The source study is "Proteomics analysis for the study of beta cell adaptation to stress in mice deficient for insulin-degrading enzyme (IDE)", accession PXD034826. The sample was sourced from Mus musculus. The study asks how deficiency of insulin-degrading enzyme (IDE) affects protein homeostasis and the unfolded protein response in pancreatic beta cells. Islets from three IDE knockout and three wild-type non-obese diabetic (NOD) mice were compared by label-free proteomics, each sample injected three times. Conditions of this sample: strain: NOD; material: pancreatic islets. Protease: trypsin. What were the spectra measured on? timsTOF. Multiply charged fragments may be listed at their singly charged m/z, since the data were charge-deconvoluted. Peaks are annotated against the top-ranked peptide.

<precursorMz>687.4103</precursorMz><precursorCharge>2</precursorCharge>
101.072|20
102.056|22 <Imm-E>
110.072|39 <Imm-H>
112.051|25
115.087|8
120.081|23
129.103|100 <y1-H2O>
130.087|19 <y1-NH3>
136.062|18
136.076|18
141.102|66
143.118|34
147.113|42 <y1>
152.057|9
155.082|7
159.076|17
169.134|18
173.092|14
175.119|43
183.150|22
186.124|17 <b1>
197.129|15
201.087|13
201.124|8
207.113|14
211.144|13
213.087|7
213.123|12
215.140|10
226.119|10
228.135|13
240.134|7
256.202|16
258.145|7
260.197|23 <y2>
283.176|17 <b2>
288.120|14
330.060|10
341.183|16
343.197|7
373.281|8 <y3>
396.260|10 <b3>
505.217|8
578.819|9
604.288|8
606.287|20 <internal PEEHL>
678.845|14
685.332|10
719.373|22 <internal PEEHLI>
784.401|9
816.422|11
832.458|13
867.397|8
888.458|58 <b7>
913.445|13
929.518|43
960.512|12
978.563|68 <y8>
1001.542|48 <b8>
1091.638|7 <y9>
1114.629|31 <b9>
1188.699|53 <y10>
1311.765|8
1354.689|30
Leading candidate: (cam)-KPIPEEHLILK (tentative, 50%); else K(cam)PIPEEHLILK (tentative, 40%)
The fragments leave the site open.
Protein match: Protein transport protein Sec31A (Sec31a, Q3UPL0) | Residues: 1120-1130